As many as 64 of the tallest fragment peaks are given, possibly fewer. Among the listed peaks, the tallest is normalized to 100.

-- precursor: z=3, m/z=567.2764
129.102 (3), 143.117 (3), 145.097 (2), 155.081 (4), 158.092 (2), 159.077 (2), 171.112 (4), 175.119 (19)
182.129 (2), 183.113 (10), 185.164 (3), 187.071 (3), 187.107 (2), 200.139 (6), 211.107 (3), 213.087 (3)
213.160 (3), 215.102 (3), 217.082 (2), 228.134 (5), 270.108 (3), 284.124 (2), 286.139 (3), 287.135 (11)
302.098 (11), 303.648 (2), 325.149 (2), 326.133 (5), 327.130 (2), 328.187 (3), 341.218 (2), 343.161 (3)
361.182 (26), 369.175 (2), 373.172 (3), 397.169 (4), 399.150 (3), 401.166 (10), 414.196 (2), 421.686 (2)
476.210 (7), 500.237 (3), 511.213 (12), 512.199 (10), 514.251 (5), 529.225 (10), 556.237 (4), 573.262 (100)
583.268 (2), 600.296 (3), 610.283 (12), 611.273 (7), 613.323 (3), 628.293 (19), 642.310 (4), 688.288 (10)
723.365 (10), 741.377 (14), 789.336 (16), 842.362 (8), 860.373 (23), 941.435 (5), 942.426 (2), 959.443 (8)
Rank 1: QVDADVLVATDPDADR, 0.99
Modified residues: none | Elemental formula: C70H114N20O29 | Mass error: +0.8 ppm | Intensity explained: 89% | From protein: Phosphoglucomutase (IGS65_002860, A0AAX1K4R5) | Neutral mass: 1698.807 Da
Identified fragments:
175.12 y1
361.18 y3
476.21 y4
573.26 y5
287.14 y5(2+)
688.29 y6
789.34 y7
860.37 y8
959.44 y9
228.13 b2
343.16 b3
414.20 b4
529.23 b5
628.29 b6
741.38 b7
158.09 y1-NH3
556.24 y5-NH3
842.36 y8-H2O
421.69 y8-H2O(2+)
941.44 y9-H2O
211.11 b2-NH3
325.15 b3-H2O
326.13 b3-NH3
397.17 b4-NH3
511.21 b5-H2O
512.20 b5-NH3
610.28 b6-H2O
611.27 b6-NH3
723.37 b7-H2O
200.14 a2
600.30 a6
143.12 int VA-CO
159.08 int DA-CO
171.11 int VA
185.16 int VL-CO
187.07 int DA
187.11 int VD-CO
213.09 int DP
213.16 int VL
215.10 int VD
217.08 int TD
284.12 int PDA
286.14 int VDA
302.10 int DAD
328.19 int DVL
399.15 int DPDA
401.17 int VDAD

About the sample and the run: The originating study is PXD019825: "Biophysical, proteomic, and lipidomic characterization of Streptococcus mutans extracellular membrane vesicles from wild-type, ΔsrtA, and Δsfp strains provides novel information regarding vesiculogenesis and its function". Taxon: Streptococcus mutans serotype C. Conditions of this sample: material: cytoplasmic membrane; medium: Terleckyj defined medium; genotype: srtA deletion. The proteins had been digested by trypsin. Measured on Q Exactive HF.